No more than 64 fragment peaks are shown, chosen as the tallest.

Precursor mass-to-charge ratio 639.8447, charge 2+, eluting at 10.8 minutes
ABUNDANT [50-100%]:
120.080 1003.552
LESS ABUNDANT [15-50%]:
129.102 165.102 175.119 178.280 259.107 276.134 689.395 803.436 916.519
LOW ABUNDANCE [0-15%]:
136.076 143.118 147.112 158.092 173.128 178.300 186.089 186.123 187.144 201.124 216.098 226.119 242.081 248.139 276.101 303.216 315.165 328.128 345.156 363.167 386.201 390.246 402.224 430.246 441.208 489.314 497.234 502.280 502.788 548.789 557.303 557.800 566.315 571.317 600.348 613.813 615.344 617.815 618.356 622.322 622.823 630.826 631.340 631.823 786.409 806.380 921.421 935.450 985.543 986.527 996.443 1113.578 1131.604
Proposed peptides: {"FQSLNAEVSKR": "very strong, 99%"}
Modified residues: none
Precursor error: +1.6 ppm
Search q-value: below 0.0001
Protein's organism: Mus musculus
Neutral mass: 1277.675 Da
Labelled peaks:
175.119: y1
303.216: y2
390.246: y3
489.314: y4
618.356: y5
689.395: y6
803.436: y7
402.224: y7++
916.519: y8
1003.552: y9
502.280: y9++
1131.604: y10
566.315: y10++
276.134: b2
363.167: b3
158.092: y1-NH3
600.348: y5-H2O
786.409: y7-NH3
985.543: y9-H2O
986.527: y9-NH3
557.303: y10-H2O++
557.800: y10-NH3++
259.107: b2-NH3
345.156: b3-H2O
248.139: a2
173.128: internal SL-CO
186.089: internal NA
201.124: internal SL
216.098: internal QS
315.165: internal SLN
386.201: internal SLNA
120.080: imm(F)

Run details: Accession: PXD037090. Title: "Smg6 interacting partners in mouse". Sample from Mus musculus. Experimental condition: material: chromatoid body from testis; genotype: Smg6 germ-cell conditional knockout (Ngn3-Cre); extract: DDX4 immunoprecipitation (chromatoid body isolation). The sample was digested using trypsin. Fragmentation was carried out by HCD, with LTQ Orbitrap Elite as the instrument.